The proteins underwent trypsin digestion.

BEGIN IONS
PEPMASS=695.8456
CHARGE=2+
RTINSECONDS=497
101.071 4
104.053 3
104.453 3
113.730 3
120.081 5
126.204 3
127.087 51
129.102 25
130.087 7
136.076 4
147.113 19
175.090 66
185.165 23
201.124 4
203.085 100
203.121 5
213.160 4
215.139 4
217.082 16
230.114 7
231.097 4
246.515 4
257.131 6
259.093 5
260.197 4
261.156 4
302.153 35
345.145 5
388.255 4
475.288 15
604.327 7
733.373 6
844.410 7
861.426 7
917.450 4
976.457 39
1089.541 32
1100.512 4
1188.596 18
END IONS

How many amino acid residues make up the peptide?
The peptide is 12 residues long.

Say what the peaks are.
147.113 y(1) +K; 260.197 y(2) +L; 388.255 y(3) +Q; 475.288 y(4) +S; 604.327 y(5) +E; 733.373 y(6) +E; 861.426 y(7) +Q; 976.457 y(8) +D; 1089.541 y(9) +L; 203.085 b(2) +AM; 302.153 b(3) +V; 129.102 y(1)-H2O; 130.087 y(1)-NH3; 844.410 y(7)-NH3; 175.090 a(2); 185.165 int(VL-CO); 213.160 int(VL); 217.082 int(ES); 231.097 int(EE-CO); 259.093 int(EE); 101.071 Imm-Q; 104.053 Imm-M

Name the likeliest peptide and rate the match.
AMVLDQEESQLK [high, 99%]

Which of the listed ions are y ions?
y1, y2, y3, y4, y5, y6, y7, y8 and y9.

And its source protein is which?
L-glutamate gamma-semialdehyde dehydrogenase (HK440_01205, A0AAE7APW3, Helicobacter pylori), residues 116 to 127 (shared; other genes: 29).

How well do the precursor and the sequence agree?
Taking 695.8478 as the calculated m/z, the error equals -3.1 ppm.

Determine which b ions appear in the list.
b2 and b3.